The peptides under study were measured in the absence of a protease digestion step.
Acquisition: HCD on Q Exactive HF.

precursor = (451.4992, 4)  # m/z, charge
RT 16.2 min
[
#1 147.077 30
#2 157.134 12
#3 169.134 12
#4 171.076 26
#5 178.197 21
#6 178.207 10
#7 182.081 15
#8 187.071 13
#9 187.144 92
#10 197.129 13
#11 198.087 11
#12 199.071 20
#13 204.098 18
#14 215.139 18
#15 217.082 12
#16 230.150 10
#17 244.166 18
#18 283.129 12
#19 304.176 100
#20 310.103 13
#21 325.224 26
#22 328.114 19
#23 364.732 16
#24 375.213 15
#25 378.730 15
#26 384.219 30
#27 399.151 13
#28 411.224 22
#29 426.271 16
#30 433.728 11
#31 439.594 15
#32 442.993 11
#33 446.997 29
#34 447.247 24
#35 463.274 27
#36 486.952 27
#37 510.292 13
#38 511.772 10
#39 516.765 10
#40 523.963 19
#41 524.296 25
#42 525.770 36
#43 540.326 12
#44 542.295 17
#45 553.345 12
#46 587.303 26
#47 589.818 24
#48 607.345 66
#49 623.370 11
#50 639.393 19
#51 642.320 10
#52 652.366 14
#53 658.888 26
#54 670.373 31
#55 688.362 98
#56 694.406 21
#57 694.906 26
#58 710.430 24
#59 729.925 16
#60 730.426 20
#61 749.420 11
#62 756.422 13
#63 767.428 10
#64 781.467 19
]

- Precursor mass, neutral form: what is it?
  1801.968 Da. Working: subtract the proton mass 1.00728 from the m/z, then multiply by 4.

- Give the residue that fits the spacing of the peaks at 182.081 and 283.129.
  For a gap of 101.048, the match is threonine (T), with residue mass 101.048.

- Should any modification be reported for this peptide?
  None.

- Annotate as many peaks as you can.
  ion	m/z
y5²⁺	304.176
y5	607.345
b11-H2O²⁺	525.770
prec-H2O⁴⁺	446.997
y14³⁺	486.952
y13³⁺	463.274
y13²⁺ M+1	694.906
internal-KPV	325.224
y12²⁺	658.888
prec-NH3⁴⁺	447.247
b12-H2O²⁺	589.818
y3	411.224
y13²⁺	694.406
b2-NH3	199.071
y14²⁺ M+1	730.426
b3-NH3	328.114
internal-PVKT	426.271
y14²⁺	729.925
y1	182.081
y12³⁺	439.594
internal-PV	197.129
b4-NH3	399.151
y4	510.292
y2	283.129
internal-PV-CO	169.134
internal-SE	217.082
b9-H2O²⁺	433.728
y11²⁺	623.370
b2-H2O	198.087
internal-KT	230.150

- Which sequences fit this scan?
  1. QSEAAAVRAPSKPVKTY | secure, 99%